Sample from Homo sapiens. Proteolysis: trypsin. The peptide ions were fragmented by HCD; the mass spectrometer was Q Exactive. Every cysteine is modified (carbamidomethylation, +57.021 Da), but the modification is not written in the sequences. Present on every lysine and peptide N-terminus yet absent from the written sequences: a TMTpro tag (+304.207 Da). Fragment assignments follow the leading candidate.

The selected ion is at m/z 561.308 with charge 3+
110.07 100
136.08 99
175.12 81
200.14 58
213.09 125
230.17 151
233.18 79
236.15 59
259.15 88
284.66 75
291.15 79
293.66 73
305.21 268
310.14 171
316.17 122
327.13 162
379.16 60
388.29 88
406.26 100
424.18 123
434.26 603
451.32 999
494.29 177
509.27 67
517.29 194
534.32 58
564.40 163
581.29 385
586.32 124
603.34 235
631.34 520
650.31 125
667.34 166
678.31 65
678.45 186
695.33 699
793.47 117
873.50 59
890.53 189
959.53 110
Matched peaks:
mz,ion
451.32,y(1) +K
564.40,y(2) +I
678.45,y(3) +N
793.47,y(4) +D
890.53,y(5) +P
494.29,y(6) 2+ +P
434.26,b(1) +E
581.29,b(2) +M(ox)
695.33,b(3) +N
873.50,y(5)-NH3
517.29,b(2)-CH4SO
631.34,b(3)-CH4SO
678.31,b(3)-NH3
406.26,a(1)
667.34,a(3)
213.09,int PD
310.14,int PPD
327.13,int PDN
424.18,int NPPD
305.21,intact tag
Top hit: EM(ox)NPPDNIK
Conf.: 0.99
Other possibilities: none found
Chemical formula: C60[13C]14H122N14[15N]4O23S | Intensity explained: 74% | Bond coverage: 8 of 8 | Protein match: Interleukin-18 (IL18, Q14116) | Observed mass: 1680.902 Da | Stretches of unproven order: none